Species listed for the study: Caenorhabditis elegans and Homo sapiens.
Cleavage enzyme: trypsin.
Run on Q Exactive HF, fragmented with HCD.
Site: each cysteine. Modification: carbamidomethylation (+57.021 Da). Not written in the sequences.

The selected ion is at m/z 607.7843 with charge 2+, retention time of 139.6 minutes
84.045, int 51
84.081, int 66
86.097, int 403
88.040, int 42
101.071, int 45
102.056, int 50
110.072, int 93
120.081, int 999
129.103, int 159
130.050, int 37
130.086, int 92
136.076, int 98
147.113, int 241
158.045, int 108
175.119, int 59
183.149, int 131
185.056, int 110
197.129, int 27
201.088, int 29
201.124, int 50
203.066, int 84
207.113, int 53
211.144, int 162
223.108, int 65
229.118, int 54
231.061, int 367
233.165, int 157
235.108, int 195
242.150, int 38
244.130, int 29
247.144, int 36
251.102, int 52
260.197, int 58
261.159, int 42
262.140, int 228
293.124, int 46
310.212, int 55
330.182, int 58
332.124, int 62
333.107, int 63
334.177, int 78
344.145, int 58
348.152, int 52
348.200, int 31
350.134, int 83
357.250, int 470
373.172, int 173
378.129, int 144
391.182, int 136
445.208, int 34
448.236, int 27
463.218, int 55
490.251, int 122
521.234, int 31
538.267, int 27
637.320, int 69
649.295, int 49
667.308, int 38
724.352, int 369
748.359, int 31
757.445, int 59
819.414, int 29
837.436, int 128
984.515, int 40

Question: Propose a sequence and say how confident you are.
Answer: N(+0.98)DFISFVEDK - 98%

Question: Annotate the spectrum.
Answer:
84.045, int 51 immonium E-H2O
84.081, int 66 immonium K-NH3
86.097, int 403 immonium L/I
88.040, int 42 a1
101.071, int 45 unassigned
102.056, int 50 immonium E
110.072, int 93 unassigned
120.081, int 999 immonium F
129.103, int 159 y1-H2O
130.050, int 37 unassigned
130.086, int 92 y1-NH3
136.076, int 98 unassigned
147.113, int 241 y1
158.045, int 108 unassigned
175.119, int 59 unassigned
183.149, int 131 unassigned
185.056, int 110 unassigned
197.129, int 27 unassigned
201.088, int 29 unassigned
201.124, int 50 internal IS
203.066, int 84 a2
207.113, int 53 internal SF-CO
211.144, int 162 unassigned
223.108, int 65 unassigned
229.118, int 54 internal VE
231.061, int 367 b2
233.165, int 157 internal FI-CO
235.108, int 195 internal SF
242.150, int 38 unassigned
244.130, int 29 y2-H2O
247.144, int 36 internal FV
251.102, int 52 unassigned
260.197, int 58 unassigned
261.159, int 42 internal FI
262.140, int 228 y2
293.124, int 46 unassigned
310.212, int 55 unassigned
330.182, int 58 unassigned
332.124, int 62 unassigned
333.107, int 63 unassigned
334.177, int 78 internal SFV
344.145, int 58 internal VED
348.152, int 52 unassigned
348.200, int 31 unassigned
350.134, int 83 a3
357.250, int 470 unassigned
373.172, int 173 y3-H2O
378.129, int 144 b3
391.182, int 136 y3
445.208, int 34 unassigned
448.236, int 27 unassigned
463.218, int 55 internal DFIS
490.251, int 122 y4
521.234, int 31 unassigned
538.267, int 27 unassigned
637.320, int 69 y5
649.295, int 49 unassigned
667.308, int 38 unassigned
724.352, int 369 y6
748.359, int 31 unassigned
757.445, int 59 unassigned
819.414, int 29 unassigned
837.436, int 128 y7
984.515, int 40 unassigned

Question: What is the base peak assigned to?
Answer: The signal at m/z 120.081 corresponds to immonium F, namely the immonium ion of phenylalanine.

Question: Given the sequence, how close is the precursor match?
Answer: The calculated m/z equals 607.7824; accordingly, the error equals +3.1 ppm.